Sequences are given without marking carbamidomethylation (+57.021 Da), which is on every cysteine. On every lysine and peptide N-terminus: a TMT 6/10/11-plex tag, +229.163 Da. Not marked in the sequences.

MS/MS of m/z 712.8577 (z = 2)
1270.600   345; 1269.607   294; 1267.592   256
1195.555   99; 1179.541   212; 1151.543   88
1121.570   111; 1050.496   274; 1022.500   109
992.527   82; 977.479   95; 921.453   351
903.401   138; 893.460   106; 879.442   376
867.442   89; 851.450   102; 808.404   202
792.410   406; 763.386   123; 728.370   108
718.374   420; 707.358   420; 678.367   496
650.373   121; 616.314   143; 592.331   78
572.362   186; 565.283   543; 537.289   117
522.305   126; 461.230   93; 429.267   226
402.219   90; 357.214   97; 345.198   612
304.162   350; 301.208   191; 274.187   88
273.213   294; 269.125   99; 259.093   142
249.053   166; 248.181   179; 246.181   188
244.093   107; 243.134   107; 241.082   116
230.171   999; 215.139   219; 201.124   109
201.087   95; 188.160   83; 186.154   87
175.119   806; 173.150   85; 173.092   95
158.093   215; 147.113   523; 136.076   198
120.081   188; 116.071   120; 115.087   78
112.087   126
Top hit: AQYDTALEER
Conf.: 0.90
Modified residues: only the fixed ones
Calculated monoisotopic mass: 1423.7146 Da
Precursor mass error: -9.7 ppm
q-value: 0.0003
Precursor neutral mass: 1423.701 Da
Stretches of unproven order: none
Peak annotations:
1270.600   345 = none; 1269.607   294 = none; 1267.592   256 = none
1195.555   99 = none; 1179.541   212 = none; 1151.543   88 = none
1121.570   111 = b8; 1050.496   274 = none; 1022.500   109 = none
992.527   82 = b7; 977.479   95 = none; 921.453   351 = none
903.401   138 = none; 893.460   106 = none; 879.442   376 = b6
867.442   89 = none; 851.450   102 = a6; 808.404   202 = b5
792.410   406 = none; 763.386   123 = none; 728.370   108 = none
718.374   420 = y6; 707.358   420 = b4; 678.367   496 = none
650.373   121 = none; 616.314   143 = none; 592.331   78 = b3
572.362   186 = none; 565.283   543 = none; 537.289   117 = none
522.305   126 = none; 461.230   93 = none; 429.267   226 = b2
402.219   90 = none; 357.214   97 = none; 345.198   612 = none
304.162   350 = y2; 301.208   191 = b1; 274.187   88 = none
273.213   294 = a1; 269.125   99 = none; 259.093   142 = none
249.053   166 = none; 248.181   179 = none; 246.181   188 = none
244.093   107 = none; 243.134   107 = none; 241.082   116 = none
230.171   999 = tag ion; 215.139   219 = none; 201.124   109 = none
201.087   95 = none; 188.160   83 = none; 186.154   87 = none
175.119   806 = y1; 173.150   85 = none; 173.092   95 = none
158.093   215 = y1-NH3; 147.113   523 = none; 136.076   198 = immonium Y
120.081   188 = none; 116.071   120 = none; 115.087   78 = none
112.087   126 = immonium R-NH3

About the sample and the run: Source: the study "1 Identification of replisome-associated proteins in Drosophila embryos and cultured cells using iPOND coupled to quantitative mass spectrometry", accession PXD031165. The biological source of the sample is Drosophila melanogaster. Sample details: extract: iPOND streptavidin pull-down of EdU-labelled nascent chromatin; multiplexed conditions: EdU pulse and thymidine chase replicates. Protein digestion was performed with trypsin. Fragmentation = HCD.